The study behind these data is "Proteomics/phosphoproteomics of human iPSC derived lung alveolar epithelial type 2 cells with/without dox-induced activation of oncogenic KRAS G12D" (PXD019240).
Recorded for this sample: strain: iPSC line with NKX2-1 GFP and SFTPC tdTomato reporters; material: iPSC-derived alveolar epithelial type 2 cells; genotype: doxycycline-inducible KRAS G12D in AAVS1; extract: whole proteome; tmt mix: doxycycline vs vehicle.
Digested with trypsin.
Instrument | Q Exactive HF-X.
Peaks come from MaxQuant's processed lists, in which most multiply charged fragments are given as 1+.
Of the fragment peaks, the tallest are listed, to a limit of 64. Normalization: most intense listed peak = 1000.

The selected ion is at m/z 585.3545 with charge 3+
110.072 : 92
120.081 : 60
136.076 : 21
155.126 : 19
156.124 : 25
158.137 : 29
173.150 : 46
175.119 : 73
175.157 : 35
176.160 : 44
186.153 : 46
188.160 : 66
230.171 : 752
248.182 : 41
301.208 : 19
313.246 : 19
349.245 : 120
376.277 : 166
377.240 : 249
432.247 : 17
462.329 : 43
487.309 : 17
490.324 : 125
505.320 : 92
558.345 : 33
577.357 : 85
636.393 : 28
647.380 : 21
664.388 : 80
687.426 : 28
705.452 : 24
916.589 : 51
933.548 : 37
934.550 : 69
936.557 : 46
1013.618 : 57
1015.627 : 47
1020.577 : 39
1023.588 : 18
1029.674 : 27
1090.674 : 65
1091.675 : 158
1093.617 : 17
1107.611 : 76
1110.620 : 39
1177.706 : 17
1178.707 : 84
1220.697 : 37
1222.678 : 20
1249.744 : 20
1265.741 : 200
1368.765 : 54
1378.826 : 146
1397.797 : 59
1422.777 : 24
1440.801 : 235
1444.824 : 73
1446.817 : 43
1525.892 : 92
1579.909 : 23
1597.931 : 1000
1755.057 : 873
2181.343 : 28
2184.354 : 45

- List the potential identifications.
    [TMT6plex]-FISSPMK[TMT6plex]EK[TMT6plex] (0.99)

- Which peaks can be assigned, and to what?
  230.171 intact tag | 377.240 b1 | 376.277 y1 | 490.324 b2 | 349.245 a1 | 505.320 y2 | 577.357 b3 | 664.388 b4 | 1090.674 y5 | 120.081 immonium F | 462.329 a2 | 636.393 a4 | 1249.744 b7 | 1177.706 y6 | 487.309 y2-18

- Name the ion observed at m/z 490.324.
  The ion at m/z 490.324 is b2, corresponding to the first 2 residues (FI), charge 1+.

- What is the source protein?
  Cation-independent mannose-6-phosphate receptor (IGF2R, P11717), residues 551 to 559.

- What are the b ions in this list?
  b1, b2, b3, b4 and b7.